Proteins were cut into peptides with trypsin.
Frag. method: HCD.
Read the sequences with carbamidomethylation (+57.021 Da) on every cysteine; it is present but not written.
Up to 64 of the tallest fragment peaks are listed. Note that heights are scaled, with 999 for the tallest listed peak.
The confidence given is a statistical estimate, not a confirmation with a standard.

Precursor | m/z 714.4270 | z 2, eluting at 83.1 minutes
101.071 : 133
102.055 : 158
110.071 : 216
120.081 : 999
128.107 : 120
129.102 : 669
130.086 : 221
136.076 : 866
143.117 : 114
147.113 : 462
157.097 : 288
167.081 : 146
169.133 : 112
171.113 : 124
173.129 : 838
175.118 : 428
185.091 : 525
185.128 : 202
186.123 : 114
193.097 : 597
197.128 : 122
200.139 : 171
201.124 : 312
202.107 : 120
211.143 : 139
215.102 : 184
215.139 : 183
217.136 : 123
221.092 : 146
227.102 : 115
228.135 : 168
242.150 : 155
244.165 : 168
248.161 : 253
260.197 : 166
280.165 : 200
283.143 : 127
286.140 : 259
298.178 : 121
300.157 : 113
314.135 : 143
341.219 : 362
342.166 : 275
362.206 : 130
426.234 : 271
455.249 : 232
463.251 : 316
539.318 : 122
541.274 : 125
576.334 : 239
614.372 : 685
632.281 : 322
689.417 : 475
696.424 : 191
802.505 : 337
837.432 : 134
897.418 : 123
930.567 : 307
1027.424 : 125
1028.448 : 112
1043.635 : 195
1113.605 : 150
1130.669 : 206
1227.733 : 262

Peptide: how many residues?
13 residues in total.

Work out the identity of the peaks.
ion	m/z
a2	173.129
y11^2	614.372
y1-18	129.102
y6	689.417
y1	147.113
y7	802.505
y4	463.251
b2	201.124
y8	930.567
int PSLQ	426.234
y11	1227.733
y2	248.161
y5	576.334
y1-17	130.086
y10	1130.669
b3-18	280.165
y9	1043.635
immonium Q	101.071
y3	362.206
int PSLQI	539.318
b3	298.178

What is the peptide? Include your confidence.
SLPSLQILLTNTK - very strong

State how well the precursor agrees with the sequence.
A theoretical m/z of 714.4270 puts the error at -0.1 ppm.

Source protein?
Mevalonate kinase (Mvk, Q9R008), residues 226 to 238.

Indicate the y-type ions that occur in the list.
y1, y2, y3, y4, y5, y6, y7, y8, y9, y10 and y11.